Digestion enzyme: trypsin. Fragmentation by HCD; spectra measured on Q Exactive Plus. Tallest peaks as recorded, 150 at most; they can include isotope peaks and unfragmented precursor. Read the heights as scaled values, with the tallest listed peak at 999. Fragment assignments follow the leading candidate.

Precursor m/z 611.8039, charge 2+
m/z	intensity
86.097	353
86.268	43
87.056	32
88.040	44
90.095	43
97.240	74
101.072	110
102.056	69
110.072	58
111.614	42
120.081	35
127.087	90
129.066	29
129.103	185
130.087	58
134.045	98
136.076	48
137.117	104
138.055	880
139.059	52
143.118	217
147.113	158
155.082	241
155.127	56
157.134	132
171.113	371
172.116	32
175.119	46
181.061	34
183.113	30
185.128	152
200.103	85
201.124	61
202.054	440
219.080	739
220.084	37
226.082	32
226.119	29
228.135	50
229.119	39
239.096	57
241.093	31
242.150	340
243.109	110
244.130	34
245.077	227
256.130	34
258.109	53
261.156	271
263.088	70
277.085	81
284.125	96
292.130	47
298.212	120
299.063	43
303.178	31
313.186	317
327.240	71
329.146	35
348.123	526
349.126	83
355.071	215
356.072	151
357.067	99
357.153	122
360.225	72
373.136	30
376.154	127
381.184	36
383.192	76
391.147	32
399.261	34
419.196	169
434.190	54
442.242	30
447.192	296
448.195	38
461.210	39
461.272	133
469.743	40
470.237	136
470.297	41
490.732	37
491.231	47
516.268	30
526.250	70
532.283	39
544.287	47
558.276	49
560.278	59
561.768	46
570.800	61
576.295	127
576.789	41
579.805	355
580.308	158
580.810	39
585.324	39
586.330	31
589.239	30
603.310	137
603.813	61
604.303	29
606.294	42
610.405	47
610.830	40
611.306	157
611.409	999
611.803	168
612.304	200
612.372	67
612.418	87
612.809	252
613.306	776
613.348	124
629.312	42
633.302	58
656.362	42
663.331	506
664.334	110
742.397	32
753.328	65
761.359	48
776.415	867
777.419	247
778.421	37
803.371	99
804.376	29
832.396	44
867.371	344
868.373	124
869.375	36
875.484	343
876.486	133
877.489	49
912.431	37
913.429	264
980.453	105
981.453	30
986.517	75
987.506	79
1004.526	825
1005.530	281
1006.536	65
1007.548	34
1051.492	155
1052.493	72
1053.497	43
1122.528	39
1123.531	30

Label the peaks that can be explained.
y7: 776.415
y9: 1004.526
b2: 219.080
b3: 348.123
y6: 663.331
precursor-64^2: 579.805
imm(L/I): 86.097
y8: 875.484
b4: 447.192
y9 M+1: 1005.530
y2: 261.156
precursor^2 M+2: 612.809
y7 M+1: 777.419
b2-64: 155.082
precursor^2 M+1: 612.304
y1-18: 129.103
a4: 419.196
precursor^2: 611.803
y1: 147.113
precursor-64^2 M+1: 580.308
y4: 461.272
y8 M+1: 876.486
int(M[Oxidation]EV): 376.154
y5: 576.295
y6 M+1: 664.334
b3-64: 284.125
b3 M+1: 349.126
y9-17: 987.506
b4-64: 383.192
y9-18: 986.517
y3: 360.225
imm(E): 102.056
y9 M+2: 1006.536
b5: 560.278
y1-17: 130.087
y8 M+2: 877.489
imm(D): 88.040
a5: 532.283
precursor-64^2 M+2: 580.810
b4 M+1: 448.195
y7 M+2: 778.421
b2 M+1: 220.084
y9 M+3: 1007.548
y2-17: 244.130
imm(N): 87.056

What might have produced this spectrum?
1) AM[Oxidation]EVLSDTVNK (confidence 99%)

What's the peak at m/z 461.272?
m/z 461.272 is identified as y4, representing the last 4 residues (TVNK), charge 1+.

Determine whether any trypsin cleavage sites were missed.
Zero.

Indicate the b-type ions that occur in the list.
b2, b3, b4 and b5.

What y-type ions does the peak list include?
y1, y2, y3, y4, y5, y6, y7, y8 and y9.